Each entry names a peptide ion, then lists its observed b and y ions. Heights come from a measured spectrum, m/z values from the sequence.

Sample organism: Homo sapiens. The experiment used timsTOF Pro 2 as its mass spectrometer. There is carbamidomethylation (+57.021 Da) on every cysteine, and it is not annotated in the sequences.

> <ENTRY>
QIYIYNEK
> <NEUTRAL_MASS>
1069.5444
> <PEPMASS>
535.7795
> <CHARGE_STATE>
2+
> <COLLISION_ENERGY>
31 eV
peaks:
276.16 ; intensité 449 y2
390.20 ; intensité 899 y3
405.21 ; intensité 270 b3
553.26 ; intensité 1000 y4
666.35 ; intensité 517 y5
681.36 ; intensité 427 b5
829.41 ; intensité 393 y6
942.49 ; intensité 259 y7

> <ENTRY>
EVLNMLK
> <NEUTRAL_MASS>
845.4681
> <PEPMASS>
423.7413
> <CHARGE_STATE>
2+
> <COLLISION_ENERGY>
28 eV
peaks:
260.20 ; intensité 307 y2
391.24 ; intensité 1000 y3
456.25 ; intensité 443 b4
505.28 ; intensité 580 y4
618.36 ; intensité 648 y5

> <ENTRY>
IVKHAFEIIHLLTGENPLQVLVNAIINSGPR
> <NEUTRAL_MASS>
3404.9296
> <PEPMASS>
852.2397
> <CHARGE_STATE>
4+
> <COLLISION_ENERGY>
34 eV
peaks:
213.16 ; intensité 137 b2
272.17 ; intensité 273 y2
329.19 ; intensité 1000 y3
378.72 ; intensité 174 y7²⁺
416.23 ; intensité 391 y4
471.26 ; intensité 211 y9²⁺
520.80 ; intensité 242 y10²⁺
530.27 ; intensité 621 y5
549.35 ; intensité 143 b5
594.85 ; intensité 68 b10²⁺
626.87 ; intensité 416 y12²⁺
643.35 ; intensité 665 y6
696.42 ; intensité 137 b6
707.93 ; intensité 143 b12²⁺
756.44 ; intensité 416 y7
786.97 ; intensité 68 b14²⁺
825.46 ; intensité 261 b7
827.47 ; intensité 292 y8
851.49 ; intensité 68 b15²⁺
908.51 ; intensité 379 b16²⁺
917.51 ; intensité 441 y17²⁺
941.52 ; intensité 708 y9
957.04 ; intensité 205 b17²⁺
1013.58 ; intensité 621 b18²⁺
1040.58 ; intensité 317 y10
1077.61 ; intensité 447 b19²⁺
1127.14 ; intensité 230 b20²⁺
1153.67 ; intensité 298 y11
1183.68 ; intensité 267 b21²⁺
1233.22 ; intensité 68 b22²⁺
1234.70 ; intensité 174 y23²⁺
1252.74 ; intensité 186 y12
1325.76 ; intensité 217 b24²⁺
1380.80 ; intensité 217 y13
1438.84 ; intensité 261 b26²⁺

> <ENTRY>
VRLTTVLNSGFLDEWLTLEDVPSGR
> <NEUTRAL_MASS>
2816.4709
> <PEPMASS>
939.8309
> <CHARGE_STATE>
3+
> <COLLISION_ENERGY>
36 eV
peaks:
319.17 ; intensité 79 y3
416.23 ; intensité 1000 y4
470.31 ; intensité 152 b4
492.80 ; intensité 66 b9²⁺
515.29 ; intensité 166 y5
543.79 ; intensité 66 y10²⁺
571.36 ; intensité 146 b5
630.32 ; intensité 377 y6
636.83 ; intensité 292 y11²⁺
670.42 ; intensité 344 b6
701.35 ; intensité 569 y12²⁺
708.90 ; intensité 364 b13²⁺
759.36 ; intensité 695 y7
773.42 ; intensité 219 b14²⁺
866.46 ; intensité 477 b15²⁺
872.45 ; intensité 417 y8
897.55 ; intensité 285 b8
923.00 ; intensité 238 b16²⁺
973.49 ; intensité 444 y9
973.52 ; intensité 384 b17²⁺
1030.06 ; intensité 73 b18²⁺
1041.61 ; intensité 66 b10
1086.58 ; intensité 292 y10
1094.59 ; intensité 159 b19²⁺
1152.10 ; intensité 271 b20²⁺
1188.67 ; intensité 166 b11
1201.63 ; intensité 166 b21²⁺
1272.66 ; intensité 212 y11
1281.66 ; intensité 377 y23²⁺
1301.76 ; intensité 139 b12
1401.70 ; intensité 73 y12
1516.73 ; intensité 73 y13
1545.83 ; intensité 146 b14

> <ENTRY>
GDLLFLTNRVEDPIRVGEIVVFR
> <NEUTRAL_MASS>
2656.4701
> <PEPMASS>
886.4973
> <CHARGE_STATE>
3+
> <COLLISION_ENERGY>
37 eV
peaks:
633.41 ; intensité 220 y5
642.89 ; intensité 700 y11²⁺
700.41 ; intensité 420 y12²⁺
1013.04 ; intensité 840 b18²⁺
1168.65 ; intensité 1000 b21²⁺
1258.68 ; intensité 480 b11
1373.71 ; intensité 900 b12

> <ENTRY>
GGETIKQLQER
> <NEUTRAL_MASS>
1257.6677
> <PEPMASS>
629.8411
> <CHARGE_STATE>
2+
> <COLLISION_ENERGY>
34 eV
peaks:
304.16 ; intensité 392 y2
345.14 ; intensité 716 b4
432.22 ; intensité 373 y3
458.22 ; intensité 323 b5
545.30 ; intensité 255 y4
586.32 ; intensité 108 b6
673.36 ; intensité 510 y5
714.38 ; intensité 98 b7
801.46 ; intensité 1000 y6
827.46 ; intensité 118 b8
914.54 ; intensité 255 y7
955.52 ; intensité 412 b9
1015.59 ; intensité 108 y8
1084.56 ; intensité 98 b10

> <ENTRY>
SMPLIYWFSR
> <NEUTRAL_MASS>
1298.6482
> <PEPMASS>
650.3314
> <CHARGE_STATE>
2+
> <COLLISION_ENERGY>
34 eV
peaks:
409.22 ; intensité 765 y3
595.30 ; intensité 196 y4
758.36 ; intensité 471 y5
871.45 ; intensité 941 y6
1081.58 ; intensité 1000 y8

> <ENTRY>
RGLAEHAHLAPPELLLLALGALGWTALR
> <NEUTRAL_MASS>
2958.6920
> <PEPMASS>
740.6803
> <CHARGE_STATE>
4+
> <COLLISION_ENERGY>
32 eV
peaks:
288.20 ; intensité 215 y2
436.73 ; intensité 215 b8²⁺
460.29 ; intensité 207 y4
493.27 ; intensité 99 b9²⁺
528.79 ; intensité 339 b10²⁺
577.31 ; intensité 545 b11²⁺
646.37 ; intensité 388 y5
664.35 ; intensité 281 b6
690.36 ; intensité 322 b13²⁺
703.39 ; intensité 909 y6
746.90 ; intensité 1000 b14²⁺
803.45 ; intensité 529 b15²⁺
816.47 ; intensité 355 y7
859.99 ; intensité 678 b16²⁺
916.53 ; intensité 256 b17²⁺
944.53 ; intensité 91 y9
952.05 ; intensité 372 b18²⁺
952.57 ; intensité 231 y18²⁺
985.53 ; intensité 364 b9
1008.59 ; intensité 248 b19²⁺
1057.62 ; intensité 215 y10
1128.65 ; intensité 182 y11
1241.74 ; intensité 182 y12

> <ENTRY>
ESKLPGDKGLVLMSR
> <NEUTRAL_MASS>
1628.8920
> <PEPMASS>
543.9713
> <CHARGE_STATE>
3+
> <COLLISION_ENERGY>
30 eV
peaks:
262.15 ; intensité 178 y2
393.19 ; intensité 301 y3
428.23 ; intensité 137 b8²⁺
458.26 ; intensité 534 b4
506.28 ; intensité 918 y4
538.30 ; intensité 370 y10²⁺
555.31 ; intensité 137 b5
586.83 ; intensité 1000 y11²⁺
605.34 ; intensité 616 y5
612.34 ; intensité 548 b6
643.37 ; intensité 301 y12²⁺
718.43 ; intensité 329 y6
727.36 ; intensité 164 b7
775.45 ; intensité 288 y7
903.54 ; intensité 301 y8
1025.56 ; intensité 699 b10

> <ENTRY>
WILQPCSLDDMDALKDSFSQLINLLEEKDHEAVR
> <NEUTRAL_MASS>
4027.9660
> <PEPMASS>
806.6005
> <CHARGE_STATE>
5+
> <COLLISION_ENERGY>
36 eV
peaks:
274.19 ; intensité 376 y2
300.17 ; intensité 353 b2
306.17 ; intensité 624 y5²⁺
413.25 ; intensité 941 b3
474.27 ; intensité 329 y4
492.25 ; intensité 694 y8²⁺
541.31 ; intensité 965 b4
556.77 ; intensité 1000 y9²⁺
611.33 ; intensité 306 y5
613.31 ; intensité 929 y10²⁺
669.85 ; intensité 118 y11²⁺
726.35 ; intensité 282 y6
726.88 ; intensité 435 y12²⁺
783.42 ; intensité 541 y13²⁺
839.96 ; intensité 471 y14²⁺
885.43 ; intensité 435 b7
903.99 ; intensité 271 y15²⁺
947.51 ; intensité 141 y16²⁺
998.51 ; intensité 494 b8
1112.53 ; intensité 129 y9
1113.54 ; intensité 271 b9
1122.07 ; intensité 424 y19²⁺
1186.12 ; intensité 459 y20²⁺
1225.62 ; intensité 129 y10
1228.57 ; intensité 118 b10
1474.63 ; intensité 129 b12
1516.24 ; intensité 259 y26²⁺

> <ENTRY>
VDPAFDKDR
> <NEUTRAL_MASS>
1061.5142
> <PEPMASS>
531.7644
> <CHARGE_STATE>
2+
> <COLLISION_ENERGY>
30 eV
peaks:
312.16 ; intensité 346 b3
418.24 ; intensité 432 y3
533.27 ; intensité 815 y4
680.34 ; intensité 1000 y5
751.37 ; intensité 123 y6
848.43 ; intensité 605 y7
963.45 ; intensité 271 y8

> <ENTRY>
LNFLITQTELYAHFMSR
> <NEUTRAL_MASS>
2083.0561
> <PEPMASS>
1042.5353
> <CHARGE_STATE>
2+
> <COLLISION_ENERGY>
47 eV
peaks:
375.20 ; intensité 1000 b3
488.29 ; intensité 76 b4
702.42 ; intensité 333 b6
931.52 ; intensité 99 b8
1382.65 ; intensité 174 y11
1596.78 ; intensité 220 y13
1691.88 ; intensité 288 b14

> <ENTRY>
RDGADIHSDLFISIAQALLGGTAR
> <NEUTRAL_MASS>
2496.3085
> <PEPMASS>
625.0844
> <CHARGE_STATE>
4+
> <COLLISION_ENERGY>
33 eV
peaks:
347.20 ; intensité 258 y3
383.19 ; intensité 278 b7²⁺
404.23 ; intensité 423 y4
426.70 ; intensité 155 b8²⁺
461.25 ; intensité 773 y5
484.22 ; intensité 897 b9²⁺
515.22 ; intensité 103 b5
540.76 ; intensité 701 b10²⁺
574.33 ; intensité 598 y6
614.29 ; intensité 608 b11²⁺
670.83 ; intensité 474 b12²⁺
687.41 ; intensité 1000 y7
714.35 ; intensité 577 b13²⁺
758.45 ; intensité 361 y8
765.36 ; intensité 103 b7
806.41 ; intensité 103 b15²⁺
852.40 ; intensité 320 b8
886.51 ; intensité 557 y9
905.96 ; intensité 412 b17²⁺
1080.51 ; intensité 289 b10
1227.58 ; intensité 103 b11
1340.66 ; intensité 113 b12